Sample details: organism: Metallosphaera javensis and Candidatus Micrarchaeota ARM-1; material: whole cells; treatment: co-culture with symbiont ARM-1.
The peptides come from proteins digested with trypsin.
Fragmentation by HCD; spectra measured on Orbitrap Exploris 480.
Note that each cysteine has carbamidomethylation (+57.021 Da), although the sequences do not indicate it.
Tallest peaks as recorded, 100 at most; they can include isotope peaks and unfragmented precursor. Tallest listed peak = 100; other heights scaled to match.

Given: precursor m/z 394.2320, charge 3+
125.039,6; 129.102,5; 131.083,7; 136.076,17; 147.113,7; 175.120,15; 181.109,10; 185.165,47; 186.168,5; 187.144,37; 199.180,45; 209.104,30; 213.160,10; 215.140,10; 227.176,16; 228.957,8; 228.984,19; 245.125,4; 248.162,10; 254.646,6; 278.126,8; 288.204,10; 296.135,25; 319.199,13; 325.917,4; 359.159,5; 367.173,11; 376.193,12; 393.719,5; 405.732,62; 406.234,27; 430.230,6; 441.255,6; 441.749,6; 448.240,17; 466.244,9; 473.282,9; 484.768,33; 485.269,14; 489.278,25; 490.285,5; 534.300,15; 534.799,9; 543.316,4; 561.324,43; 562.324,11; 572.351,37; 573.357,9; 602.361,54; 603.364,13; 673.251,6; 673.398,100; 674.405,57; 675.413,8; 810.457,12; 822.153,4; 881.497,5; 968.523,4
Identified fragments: 175.120 y1, 376.193 y3, 489.278 y4, 602.361 y5, 673.398 y6, 810.457 y7, 405.732 y7^2, 881.497 y8, 441.255 y8^2, 968.523 y9, 484.768 y9^2, 534.300 y10^2, 213.160 b2, 254.646 b5^2, 245.125 y2-NH3, 185.165 a2, 181.109 internal AH-CO, 199.180 internal LL-CO, 209.104 internal AH, 227.176 internal LL, 278.126 internal SAH-H2O, 296.135 internal SAH, 367.173 internal SAHA, 186.168 a2+i, 406.234 y7^2+i, 485.269 y9^2+i, 490.285 y4+i, 534.799 y10^2+i, 603.364 y5+i, 674.405 y6+i, 675.413 y6+2i
Likeliest peptide: IVSAHALLNSR - very strong, 99%
Molecular formula: C51H89N17O15
Precursor error: +1.5 ppm
Bond coverage: 9 of 10
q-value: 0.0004
Neutral mass: 1179.674 Da